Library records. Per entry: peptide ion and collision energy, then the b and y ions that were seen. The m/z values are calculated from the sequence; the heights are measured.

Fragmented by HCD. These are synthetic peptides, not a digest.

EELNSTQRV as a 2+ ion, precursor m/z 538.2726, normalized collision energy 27
704.369, Intensität 100 = y6
590.326, Intensität 85 = y5
817.453, Intensität 73 = y7
259.092, Intensität 60 = b2
503.294, Intensität 41 = y4
402.246, Intensität 25 = y3
274.187, Intensität 18 = y2
409.230, Intensität 15 = y7^2
372.177, Intensität 8 = b3
352.688, Intensität 6 = y6^2
118.086, Intensität 4 = y1
479.733, Intensität 3 = b8^2
486.219, Intensität 2 = b4

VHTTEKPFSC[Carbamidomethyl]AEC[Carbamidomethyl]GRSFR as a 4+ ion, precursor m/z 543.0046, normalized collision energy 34
737.322, Intensität 100 = y12^2
615.261, Intensität 45 = y10^2
237.135, Intensität 35 = b2
688.795, Intensität 25 = y11^2
644.961, Intensität 21 = y16^3
491.884, Intensität 17 = y12^3
571.745, Intensität 11 = y9^2
801.369, Intensität 10 = y13^2
175.119, Intensität 9 = y1
865.891, Intensität 8 = y14^2
491.730, Intensität 6 = y8^2
391.690, Intensität 5 = y6^2
611.279, Intensität 5 = y15^3
338.182, Intensität 4 = b3
534.582, Intensität 4 = y13^3
397.214, Intensität 3 = b7^2
690.648, Intensität 3 = y17^3
782.373, Intensität 3 = y6
916.414, Intensität 3 = y15^2
409.219, Intensität 2 = y3
568.273, Intensität 2 = b5

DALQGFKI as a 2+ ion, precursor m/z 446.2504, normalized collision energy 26
464.287, Intensität 100 = y4
592.345, Intensität 95 = y5
187.071, Intensität 93 = b2
705.429, Intensität 86 = y6
353.218, Intensität 45 = y6^2
260.197, Intensität 42 = y2
300.155, Intensität 37 = b3
132.102, Intensität 23 = y1
632.304, Intensität 11 = b6
485.235, Intensität 9 = b5
407.265, Intensität 8 = y3
296.676, Intensität 7 = y5^2
428.214, Intensität 6 = b4
760.399, Intensität 3 = b7
388.737, Intensität 2 = y7^2
776.466, Intensität 2 = y7
380.703, Intensität 1 = b7^2

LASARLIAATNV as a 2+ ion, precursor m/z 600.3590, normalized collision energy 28
867.541, Intensität 100 = b9
968.589, Intensität 93 = b10
725.467, Intensität 90 = b7
232.129, Intensität 87 = y2
796.504, Intensität 76 = b8
333.177, Intensität 43 = y3
185.128, Intensität 37 = b2
1082.632, Intensität 24 = b11
434.274, Intensität 22 = b9^2
1015.589, Intensität 22 = y10
398.756, Intensität 18 = b8^2
484.798, Intensität 18 = b10^2
475.251, Intensität 16 = y5
612.383, Intensität 16 = b6
404.214, Intensität 14 = y4
541.819, Intensität 12 = b11^2
499.299, Intensität 11 = b5
118.086, Intensität 8 = y1
272.160, Intensität 4 = b3
928.557, Intensität 4 = y9
1086.627, Intensität 4 = y11
857.520, Intensität 3 = y8
363.237, Intensität 2 = b7^2
588.335, Intensität 2 = y6
343.198, Intensität 1 = b4

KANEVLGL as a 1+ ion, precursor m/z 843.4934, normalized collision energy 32
655.377, Intensität 100 = b6
542.293, Intensität 88 = b5
443.225, Intensität 37 = b4
712.399, Intensität 24 = b7
314.182, Intensität 14 = b3

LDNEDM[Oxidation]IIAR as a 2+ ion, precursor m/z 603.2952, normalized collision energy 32
246.156, Intensität 100 = y2
734.387, Intensität 88 = y6
359.240, Intensität 80 = y3
229.118, Intensität 66 = b2
977.472, Intensität 52 = y8
472.324, Intensität 50 = y4
619.360, Intensität 47 = y5
1092.499, Intensität 47 = y9
175.119, Intensität 45 = y1
863.429, Intensität 36 = y7
343.161, Intensität 21 = b3
472.204, Intensität 12 = b4
489.240, Intensität 10 = y8^2
960.434, Intensität 9 = b8
587.231, Intensität 4 = b5
847.350, Intensität 3 = b7
310.183, Intensität 2 = y5^2
432.218, Intensität 1 = y7^2

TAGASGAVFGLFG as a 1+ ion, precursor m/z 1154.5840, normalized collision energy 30
516.241, Intensität 100 = b7
615.310, Intensität 72 = b8
445.204, Intensität 42 = b6
819.400, Intensität 33 = b10
762.378, Intensität 28 = b9
223.108, Intensität 25 = y2
540.282, Intensität 25 = y5
932.484, Intensität 23 = b11
301.151, Intensität 12 = b4
388.183, Intensität 9 = b5
639.350, Intensität 9 = y6
767.409, Intensität 8 = y8
173.092, Intensität 6 = b2
336.192, Intensität 6 = y3